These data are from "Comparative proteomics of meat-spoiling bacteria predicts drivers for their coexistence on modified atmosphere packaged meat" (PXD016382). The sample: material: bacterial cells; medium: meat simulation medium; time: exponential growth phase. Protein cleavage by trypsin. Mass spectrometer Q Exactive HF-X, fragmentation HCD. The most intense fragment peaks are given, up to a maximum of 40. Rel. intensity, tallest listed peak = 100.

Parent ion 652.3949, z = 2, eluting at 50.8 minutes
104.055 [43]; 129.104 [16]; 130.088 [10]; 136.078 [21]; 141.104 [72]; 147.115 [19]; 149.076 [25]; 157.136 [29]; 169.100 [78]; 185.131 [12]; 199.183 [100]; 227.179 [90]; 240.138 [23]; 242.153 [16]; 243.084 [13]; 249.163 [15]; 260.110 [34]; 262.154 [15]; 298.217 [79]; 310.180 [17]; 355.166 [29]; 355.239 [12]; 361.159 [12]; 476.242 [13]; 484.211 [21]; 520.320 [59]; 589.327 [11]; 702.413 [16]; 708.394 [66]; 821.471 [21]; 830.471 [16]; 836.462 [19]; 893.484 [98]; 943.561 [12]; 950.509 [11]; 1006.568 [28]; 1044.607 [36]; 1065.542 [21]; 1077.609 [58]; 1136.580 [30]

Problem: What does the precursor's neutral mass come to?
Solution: Multiplying (m/z − 1.00728) by 2 gives a neutral mass of 1302.775 Da.

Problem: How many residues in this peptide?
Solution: The peptide is 13 residues long.

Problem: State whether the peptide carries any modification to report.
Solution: No modifications to list.

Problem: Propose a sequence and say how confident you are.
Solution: LIAIGGAPYSTLK, 99%

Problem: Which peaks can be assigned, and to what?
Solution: {"y1-H2O": 129.104, "y1-NH3": 130.088, "immonium Y": 136.078, "internal AP-CO": 141.104, "y1": 147.115, "internal IA-CO": 157.136, "internal AP": 169.100, "internal IA": 185.131, "a2": 199.183, "b2": 227.179, "internal AIG": 242.153, "b3": 298.217, "internal IAIG": 355.239, "y8": 836.462, "y9": 893.484, "y10": 1006.568, "y11": 1077.609}
Likely also present: MQTLQLIEEAK (2+, m/z 652.36): b2 260.110, b3 361.159, y4 476.242, y5 589.327, y6 702.413, y7 830.471, y8 943.561, y9 1044.607